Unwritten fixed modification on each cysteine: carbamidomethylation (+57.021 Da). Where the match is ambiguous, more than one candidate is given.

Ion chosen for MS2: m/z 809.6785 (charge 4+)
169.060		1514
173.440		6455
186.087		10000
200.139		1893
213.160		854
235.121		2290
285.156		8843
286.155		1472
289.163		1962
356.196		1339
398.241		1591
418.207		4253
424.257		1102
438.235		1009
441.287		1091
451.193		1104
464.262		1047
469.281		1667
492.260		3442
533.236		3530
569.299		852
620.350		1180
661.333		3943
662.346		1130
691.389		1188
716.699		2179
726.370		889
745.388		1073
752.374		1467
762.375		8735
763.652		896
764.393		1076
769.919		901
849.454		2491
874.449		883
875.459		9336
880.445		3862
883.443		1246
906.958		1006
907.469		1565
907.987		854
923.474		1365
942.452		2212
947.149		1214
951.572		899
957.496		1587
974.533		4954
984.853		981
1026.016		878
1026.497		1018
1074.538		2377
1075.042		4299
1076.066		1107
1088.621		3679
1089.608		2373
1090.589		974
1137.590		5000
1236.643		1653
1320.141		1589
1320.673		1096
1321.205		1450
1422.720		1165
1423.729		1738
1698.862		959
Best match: GQVLAKPGSIHPHTN(deam)FKGEVYVLTKDEGGR
ID confidence: high
Monoisotopic mass: 3234.6786 Da | Intensity explained: 72% | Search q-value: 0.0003 | Precursor neutral mass: 3234.685 Da | Stretches of unproven order: G1-Q2, P7-I10, F16-K17, G18-E19, G28-R30
Fragment annotation:
- y3, 289.163
- y4, 418.207
- y5, 533.236
- y6, 661.333
- y7, 762.375
- y8, 875.459
- y8++, 438.235
- y9, 974.533
- y10, 1137.590
- y10++, 569.299
- y11, 1236.643
- y13, 1422.720
- y15++, 849.454
- y16++, 906.958
- y17++, 957.496
- y18++, 1026.016
- y19++, 1074.538
- y19+++, 716.699
- y24++, 1320.141
- y24+++, 880.445
- b2, 186.087
- b3, 285.156
- b4, 398.241
- b5, 469.281
- b10, 951.572
- b11, 1088.621
- b15++, 769.919
- b2-NH3, 169.060
- internal-AK, 200.139
- internal-VL, 213.160
- internal-HP, 235.121
- internal-PHTN(deam), 451.193
- internal-PGSIH, 492.260
- y19++ 13C, 1075.042
- y13 13C, 1423.729

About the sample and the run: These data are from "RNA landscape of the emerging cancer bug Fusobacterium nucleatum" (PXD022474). Sampled organism(s): Fusobacterium nucleatum subsp. nucleatum ATCC 23726. Conditions of this sample: strain: ATCC 23726. Digestion enzyme: trypsin. Instrument: Orbitrap Fusion, HCD.